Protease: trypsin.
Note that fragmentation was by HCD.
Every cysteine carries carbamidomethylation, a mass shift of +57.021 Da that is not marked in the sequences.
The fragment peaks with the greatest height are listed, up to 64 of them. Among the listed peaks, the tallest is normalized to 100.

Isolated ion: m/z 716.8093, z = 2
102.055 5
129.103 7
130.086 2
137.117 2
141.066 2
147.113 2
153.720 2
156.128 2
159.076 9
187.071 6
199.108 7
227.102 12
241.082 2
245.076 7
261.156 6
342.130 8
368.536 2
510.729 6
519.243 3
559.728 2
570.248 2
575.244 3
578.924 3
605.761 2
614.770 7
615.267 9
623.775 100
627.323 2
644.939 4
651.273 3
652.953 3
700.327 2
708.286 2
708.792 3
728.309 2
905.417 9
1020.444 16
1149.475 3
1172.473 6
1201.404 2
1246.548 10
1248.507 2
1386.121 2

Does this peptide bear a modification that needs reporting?
Yes, the peptide carries deamidation on N5.

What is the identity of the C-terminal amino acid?
K, that is, lysine.

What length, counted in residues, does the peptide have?
Number of residues: 12.

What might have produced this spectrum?
  GEPEN(deam)EEKEENK (very strong)

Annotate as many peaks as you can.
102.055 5 imm. E
129.103 7 y1-H2O
130.086 2 y1-NH3
137.117 2 unassigned
141.066 2 unassigned
147.113 2 y1
153.720 2 unassigned
156.128 2 unassigned
159.076 9 a2
187.071 6 b2
199.108 7 int. EP-CO
227.102 12 int. EP
241.082 2 unassigned
245.076 7 int. EN(deam)
261.156 6 y2
342.130 8 int. PEN(deam)
368.536 2 unassigned
510.729 6 y8++
519.243 3 y4
559.728 2 unassigned
570.248 2 unassigned
575.244 3 y9++
578.924 3 unassigned
605.761 2 unassigned
614.770 7 y10-H2O++
615.267 9 y10-NH3++
623.775 100 y10++
627.323 2 unassigned
644.939 4 unassigned
651.273 3 unassigned
652.953 3 unassigned
700.327 2 unassigned
708.286 2 precursor-NH3++
708.792 3 precursor-NH3++ isotope
728.309 2 int. PEN(deam)EEK
905.417 9 y7
1020.444 16 y8
1149.475 3 y9
1172.473 6 b10
1201.404 2 unassigned
1246.548 10 y10
1248.507 2 unassigned
1386.121 2 unassigned

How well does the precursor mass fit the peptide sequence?
The calculated value is m/z 716.8074, and the resulting error is +2.7 ppm.

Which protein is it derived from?
Heterochromatin protein 1-binding protein 3 (HP1BP3, Q5SSJ5), residues 98 to 109.

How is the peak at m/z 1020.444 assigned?
Ion y8 is the peak at m/z 1020.444: the last 8 residues (NEEKEENK), charge 1+.

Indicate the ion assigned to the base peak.
The annotation at m/z 623.775 is y10++, which stands for the last 10 residues (PENEEKEENK), charge 2+.